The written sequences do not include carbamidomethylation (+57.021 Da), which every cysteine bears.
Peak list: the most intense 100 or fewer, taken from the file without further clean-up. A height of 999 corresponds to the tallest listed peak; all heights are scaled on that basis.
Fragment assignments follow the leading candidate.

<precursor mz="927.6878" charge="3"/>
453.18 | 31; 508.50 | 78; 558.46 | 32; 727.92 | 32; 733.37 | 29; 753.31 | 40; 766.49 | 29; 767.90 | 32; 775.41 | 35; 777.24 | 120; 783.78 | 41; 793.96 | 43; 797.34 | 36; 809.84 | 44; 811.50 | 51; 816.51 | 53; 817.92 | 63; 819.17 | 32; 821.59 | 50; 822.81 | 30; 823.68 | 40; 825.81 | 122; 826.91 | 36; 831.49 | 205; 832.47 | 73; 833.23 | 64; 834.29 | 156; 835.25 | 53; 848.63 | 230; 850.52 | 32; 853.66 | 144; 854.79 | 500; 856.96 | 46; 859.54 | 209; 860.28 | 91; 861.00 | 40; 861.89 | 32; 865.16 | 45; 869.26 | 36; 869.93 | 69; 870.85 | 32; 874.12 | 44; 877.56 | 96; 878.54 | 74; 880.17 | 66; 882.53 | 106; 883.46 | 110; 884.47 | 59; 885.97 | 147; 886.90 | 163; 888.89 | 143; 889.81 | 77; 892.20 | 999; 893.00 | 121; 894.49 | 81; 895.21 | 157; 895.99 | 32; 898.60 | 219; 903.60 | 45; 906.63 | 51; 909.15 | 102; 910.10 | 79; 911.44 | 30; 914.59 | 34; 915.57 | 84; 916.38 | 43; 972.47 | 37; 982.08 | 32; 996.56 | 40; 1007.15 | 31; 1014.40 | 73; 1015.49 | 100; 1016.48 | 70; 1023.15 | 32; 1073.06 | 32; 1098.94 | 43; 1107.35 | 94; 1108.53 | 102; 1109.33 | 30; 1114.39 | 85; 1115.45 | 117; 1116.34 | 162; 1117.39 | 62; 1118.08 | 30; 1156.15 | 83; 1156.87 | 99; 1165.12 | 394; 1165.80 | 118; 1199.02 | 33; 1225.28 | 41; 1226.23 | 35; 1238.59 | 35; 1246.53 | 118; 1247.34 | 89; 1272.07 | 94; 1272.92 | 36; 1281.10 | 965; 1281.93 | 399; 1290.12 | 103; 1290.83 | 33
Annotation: 453.18 y4 | 850.52 y8 | 1114.39 y10 | 834.29 b14²⁺ | 1108.53 b19²⁺ | 1165.12 b20²⁺ | 1246.53 b21²⁺ | 1290.12 b22²⁺ | 1156.15 b20-H2O²⁺ | 1281.10 b22-H2O²⁺ | 895.21 prec-H3PO4³⁺
Rank 1: DKEETEGNES[+79.9663]S[+79.9663]EATS[+79.9663]PVNAIYSLA
Estimated confidence: 20%
Other candidates: DKEET[+79.9663]EGNESS[+79.9663]EATS[+79.9663]PVNAIYSLA 15%; DKEET[+79.9663]EGNES[+79.9663]SEATS[+79.9663]PVNAIYSLA 15%; other 50%
Same sequence; the site is what is uncertain.
Neutral mass: 2780.042 Da

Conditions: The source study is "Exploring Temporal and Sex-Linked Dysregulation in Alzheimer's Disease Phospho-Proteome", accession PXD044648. Sample species: Mus musculus. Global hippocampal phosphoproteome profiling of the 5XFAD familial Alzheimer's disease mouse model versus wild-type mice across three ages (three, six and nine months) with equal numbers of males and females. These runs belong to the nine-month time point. Hippocampus lysed in 2% SDS with protease/phosphatase inhibitors, FASP digestion with LysC/trypsin, C18 desalting, TiO2 phosphopeptide enrichment; 300 ng injected, randomized; NanoAcquity UPLC with Orbitrap Elite LC-MS/MS. Sample details: material: hippocampus; time: 9 months of age; extract: TiO2-enriched phosphopeptides. The enzyme used for digestion was trypsin. The measurements used LTQ Orbitrap Elite as the mass spectrometer and CID for fragmentation. MS2 resolution: low (0.5 m/z tolerance).